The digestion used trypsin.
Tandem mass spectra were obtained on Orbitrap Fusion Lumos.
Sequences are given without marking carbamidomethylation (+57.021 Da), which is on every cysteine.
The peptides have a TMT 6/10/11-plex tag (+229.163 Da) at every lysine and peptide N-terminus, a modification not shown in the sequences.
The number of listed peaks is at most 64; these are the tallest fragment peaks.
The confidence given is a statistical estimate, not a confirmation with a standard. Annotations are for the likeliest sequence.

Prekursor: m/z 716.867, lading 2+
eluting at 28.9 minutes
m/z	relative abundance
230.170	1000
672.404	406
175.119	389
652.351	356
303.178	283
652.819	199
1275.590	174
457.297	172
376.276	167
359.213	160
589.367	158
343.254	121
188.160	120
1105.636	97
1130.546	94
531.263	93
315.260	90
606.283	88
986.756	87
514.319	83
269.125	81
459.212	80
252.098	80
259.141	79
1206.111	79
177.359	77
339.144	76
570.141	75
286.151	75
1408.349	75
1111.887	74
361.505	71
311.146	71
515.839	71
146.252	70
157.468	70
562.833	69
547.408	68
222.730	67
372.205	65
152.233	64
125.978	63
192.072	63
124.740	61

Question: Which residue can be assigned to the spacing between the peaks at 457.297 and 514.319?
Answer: The gap comes to 57.022. The residue that fits is glycine (G), residue mass 57.021.

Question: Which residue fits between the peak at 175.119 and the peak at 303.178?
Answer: The interval measures 128.059 and matches glutamine (Q), residue mass 128.059.

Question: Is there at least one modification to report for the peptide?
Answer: No modifications to list.

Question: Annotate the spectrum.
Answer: 175.119 = y1, 303.178 = y2, 606.283 = y5, 343.254 = b1, 457.297 = b2, 514.319 = b3, 1130.546 = b9, 286.151 = y2-NH3, 315.260 = a1, 269.125 = int. NGP, 230.170 = cleaved tag

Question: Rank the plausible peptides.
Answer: LNGPSESSEQR - firm, 99%

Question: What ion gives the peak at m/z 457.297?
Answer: The ion b2 accounts for m/z 457.297: the first 2 residues (LN), charge 1+.

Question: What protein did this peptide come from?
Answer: Membrane-associated guanylate kinase, WW and PDZ domain-containing protein 3 (Magi3, Q9EQJ9), residues 556 to 566.

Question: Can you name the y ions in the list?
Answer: y1, y2 and y5.

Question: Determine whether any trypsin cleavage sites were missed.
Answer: Count: 0.